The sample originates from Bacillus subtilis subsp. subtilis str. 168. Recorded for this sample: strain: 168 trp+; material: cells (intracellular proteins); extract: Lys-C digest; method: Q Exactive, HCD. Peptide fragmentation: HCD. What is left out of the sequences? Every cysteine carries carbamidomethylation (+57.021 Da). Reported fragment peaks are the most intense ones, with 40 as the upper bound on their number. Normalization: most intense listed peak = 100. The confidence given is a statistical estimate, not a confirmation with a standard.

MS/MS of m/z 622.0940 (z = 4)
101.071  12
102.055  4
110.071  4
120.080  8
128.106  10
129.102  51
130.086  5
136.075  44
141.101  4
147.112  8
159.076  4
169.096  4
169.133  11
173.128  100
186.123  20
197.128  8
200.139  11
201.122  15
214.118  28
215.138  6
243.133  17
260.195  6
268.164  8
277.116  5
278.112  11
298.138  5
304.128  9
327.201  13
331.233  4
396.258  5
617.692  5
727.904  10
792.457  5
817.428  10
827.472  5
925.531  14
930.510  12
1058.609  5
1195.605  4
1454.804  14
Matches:
1. TVGTYNPVAKPAEVKIDEELALK: 0.90
PTMs: none | Mass error: -0.3 ppm | Matched intensity: 77% | Cleavages seen: 10 of 22 | From protein: Small ribosomal subunit protein bS16 (rpsP, P21474) | Species: Bacillus subtilis | Precursor neutral mass: 2484.347 Da
Peak identities: 147.11: y1+, 260.20: y2+, 331.23: y3+, 817.43: y7+, 930.51: y8+, 1058.61: y9+, 1454.80: y13+, 727.90: y13++, 827.47: y15++, 925.53: y17++, 201.12: b2+, 129.10: y1-H2O+, 130.09: y1-NH3+, 173.13: a2+, 141.10: PA-CO internal, 159.08: GT internal, 169.10: PA internal, 169.13: PV-CO internal, 197.13: PV internal, 200.14: AK internal, 215.14: EL-CO internal, 243.13: EL internal, 268.16: PVA internal, 278.11: YN internal, 298.14: PAE internal, 396.26: PVAK internal, 102.06: imm E, 136.08: imm Y